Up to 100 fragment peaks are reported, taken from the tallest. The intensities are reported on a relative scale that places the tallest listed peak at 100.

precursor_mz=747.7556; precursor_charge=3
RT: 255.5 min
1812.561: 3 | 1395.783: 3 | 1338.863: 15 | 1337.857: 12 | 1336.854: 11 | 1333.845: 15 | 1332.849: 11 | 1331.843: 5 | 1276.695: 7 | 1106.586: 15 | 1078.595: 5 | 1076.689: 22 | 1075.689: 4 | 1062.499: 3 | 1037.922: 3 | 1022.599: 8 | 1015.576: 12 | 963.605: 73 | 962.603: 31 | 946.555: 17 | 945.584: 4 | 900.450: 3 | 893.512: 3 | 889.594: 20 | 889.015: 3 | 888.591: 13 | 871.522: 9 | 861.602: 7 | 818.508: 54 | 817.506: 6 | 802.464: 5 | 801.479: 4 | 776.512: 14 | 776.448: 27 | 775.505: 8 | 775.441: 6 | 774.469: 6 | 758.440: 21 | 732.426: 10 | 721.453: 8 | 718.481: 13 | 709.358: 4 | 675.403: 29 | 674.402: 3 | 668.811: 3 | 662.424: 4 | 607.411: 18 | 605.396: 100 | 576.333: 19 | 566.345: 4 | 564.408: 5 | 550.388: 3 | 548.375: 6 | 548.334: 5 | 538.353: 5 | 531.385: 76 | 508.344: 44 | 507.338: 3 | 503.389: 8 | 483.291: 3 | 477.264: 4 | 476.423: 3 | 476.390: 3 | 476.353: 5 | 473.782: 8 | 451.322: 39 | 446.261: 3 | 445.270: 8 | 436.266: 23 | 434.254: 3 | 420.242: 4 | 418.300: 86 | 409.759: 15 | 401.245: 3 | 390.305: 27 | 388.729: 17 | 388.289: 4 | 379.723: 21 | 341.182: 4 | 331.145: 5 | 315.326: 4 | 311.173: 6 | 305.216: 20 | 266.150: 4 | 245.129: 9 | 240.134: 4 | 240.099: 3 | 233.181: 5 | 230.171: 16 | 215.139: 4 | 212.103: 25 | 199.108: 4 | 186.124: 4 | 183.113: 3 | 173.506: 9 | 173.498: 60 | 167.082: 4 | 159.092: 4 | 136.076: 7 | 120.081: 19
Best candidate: (+304.21)-DGVVTIGC(+57.02)IGFPNVGK(+304.21), 99%
Modified residues: a TMTpro tag on the N-terminus, carbamidomethylation on C8 and a TMTpro tag on K16 | Theoretical neutral mass: 2240.2484 Da | Error: -1.5 ppm | Bond coverage: 14 of 15 | Species: Mus musculus | Measured neutral mass: 2240.245 Da
What each peak is: 120.081 is F immonium | 305.216 is tag ion | 311.173 is PNV internal | 331.145 is IGC(+57.02) internal | 401.245 is y_5-NH3++ | 409.759 is y_5++ | 420.242 is b_1 | 451.322 is y_1 | 477.264 is b_2 | 483.291 is y_6++ | 508.344 is y_2 | 548.334 is a_3 | 576.333 is b_3 | 607.411 is y_3 | 675.403 is b_4 | 721.453 is y_4 | 758.440 is b_5-H2O | 776.448 is b_5 | 801.479 is y_5-NH3 | 818.508 is y_5 | 871.522 is b_6-H2O | 946.555 is b_7 | 1022.599 is y_7 | 1078.595 is a_8 | 1106.586 is b_8 | 1276.695 is b_10

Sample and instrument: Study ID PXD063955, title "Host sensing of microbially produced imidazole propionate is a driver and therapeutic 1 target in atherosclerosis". Taxonomy: Mus musculus. The protein sample was treated with trypsin for digestion. The peptide ions were fragmented by HCD; the mass spectrometer was Orbitrap Fusion.